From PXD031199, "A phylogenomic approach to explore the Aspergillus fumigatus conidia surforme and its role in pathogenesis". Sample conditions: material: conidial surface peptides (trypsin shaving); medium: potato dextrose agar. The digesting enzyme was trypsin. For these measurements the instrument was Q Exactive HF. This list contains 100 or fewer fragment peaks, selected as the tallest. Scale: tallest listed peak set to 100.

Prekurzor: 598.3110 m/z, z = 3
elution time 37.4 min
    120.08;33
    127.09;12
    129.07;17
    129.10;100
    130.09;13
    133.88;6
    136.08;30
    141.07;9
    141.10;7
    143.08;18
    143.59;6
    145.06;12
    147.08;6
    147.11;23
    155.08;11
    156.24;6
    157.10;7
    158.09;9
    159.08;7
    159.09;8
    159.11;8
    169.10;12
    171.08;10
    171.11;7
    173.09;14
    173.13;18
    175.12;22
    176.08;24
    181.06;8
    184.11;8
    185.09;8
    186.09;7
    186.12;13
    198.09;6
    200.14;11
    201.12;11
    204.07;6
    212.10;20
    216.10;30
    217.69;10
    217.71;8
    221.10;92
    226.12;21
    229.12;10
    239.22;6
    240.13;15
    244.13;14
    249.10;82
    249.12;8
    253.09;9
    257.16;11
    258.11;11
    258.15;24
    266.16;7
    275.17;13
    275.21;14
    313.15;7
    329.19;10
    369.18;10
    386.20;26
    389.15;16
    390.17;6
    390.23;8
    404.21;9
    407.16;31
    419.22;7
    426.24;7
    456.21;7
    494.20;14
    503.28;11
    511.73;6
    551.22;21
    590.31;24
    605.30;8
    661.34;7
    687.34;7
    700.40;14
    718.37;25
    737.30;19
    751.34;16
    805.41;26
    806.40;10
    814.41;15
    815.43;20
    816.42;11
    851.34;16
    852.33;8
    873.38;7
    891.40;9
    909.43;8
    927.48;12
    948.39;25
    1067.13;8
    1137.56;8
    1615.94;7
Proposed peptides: {"AATNIGKGFGASGASVEQK": "99%"}
Modified residues: none
Theoretical neutral mass: 1791.9115 Da
Precursor mass error: -0.2 ppm
Residues the ladder does not order: N4-K7, G8-A11, G13-A14
Fragment assignments:
129.10	y(1)-18
120.08	Imm-F
216.10	int. GAS
805.41	y(8)
386.20	y(3)-18
718.37	y(7)
590.31	y(5)
258.15	y(2)-17
147.11	y(1)
226.12	b(3)-18
143.08	b(2)
244.13	b(3)
275.17	y(2)
130.09	y(1)-17
257.16	y(2)-18
503.28	y(4)
404.21	y(3)
1137.56	y(12)
198.09	int. GAS-18